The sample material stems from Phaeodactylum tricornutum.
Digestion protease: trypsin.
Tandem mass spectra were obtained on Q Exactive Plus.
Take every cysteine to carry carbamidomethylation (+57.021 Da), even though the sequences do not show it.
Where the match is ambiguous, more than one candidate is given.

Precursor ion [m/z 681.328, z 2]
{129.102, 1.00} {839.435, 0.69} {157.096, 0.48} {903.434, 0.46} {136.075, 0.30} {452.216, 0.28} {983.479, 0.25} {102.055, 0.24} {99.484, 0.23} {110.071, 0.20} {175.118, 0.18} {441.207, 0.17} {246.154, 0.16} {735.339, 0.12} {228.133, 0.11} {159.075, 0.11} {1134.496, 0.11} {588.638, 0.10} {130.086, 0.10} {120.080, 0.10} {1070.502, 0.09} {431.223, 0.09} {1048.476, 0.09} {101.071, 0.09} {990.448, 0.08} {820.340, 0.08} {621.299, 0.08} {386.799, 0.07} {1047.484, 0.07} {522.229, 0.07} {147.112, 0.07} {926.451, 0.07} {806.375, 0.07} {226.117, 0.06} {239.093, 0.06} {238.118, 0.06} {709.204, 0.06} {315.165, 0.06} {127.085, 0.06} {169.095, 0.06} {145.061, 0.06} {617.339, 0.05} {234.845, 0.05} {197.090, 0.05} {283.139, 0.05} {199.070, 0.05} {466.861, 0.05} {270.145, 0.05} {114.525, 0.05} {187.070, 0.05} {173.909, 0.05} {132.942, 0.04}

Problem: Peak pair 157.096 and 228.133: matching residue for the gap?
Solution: A residue mass of 71.037, that of alanine (A), matches the observed gap of 71.037.

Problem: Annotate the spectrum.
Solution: y1 = 175.118, y2 = 246.154, y4 = 522.229, y5 = 621.299, y6 = 735.339, y7 = 806.375, y8 = 903.434, y8 2+ = 452.216, y9 = 990.448, y10 = 1047.484, y11 = 1134.496, b2 = 157.096, b3 = 228.133, b4 = 315.165, y8-CH4SO = 839.435, y10-CH4SO = 983.479, b6-H2O = 441.207, a2 = 129.102, int SG = 145.061, int AS = 159.075, int PA = 169.095, int PAN = 283.139, imm(E) = 102.055

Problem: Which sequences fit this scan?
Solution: GVASGSPANVM(+15.99)EAR
Match confidence: 0.99

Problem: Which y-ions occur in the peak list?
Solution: y1, y2, y4, y5, y6, y7, y8, y9, y10 and y11.

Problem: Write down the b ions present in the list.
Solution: b2, b3 and b4.

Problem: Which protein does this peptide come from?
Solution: Uncharacterized protein (PHATRDRAFT_50214, B7GDC2), residues 80 to 93 (not unique: other genes encoding it, 1).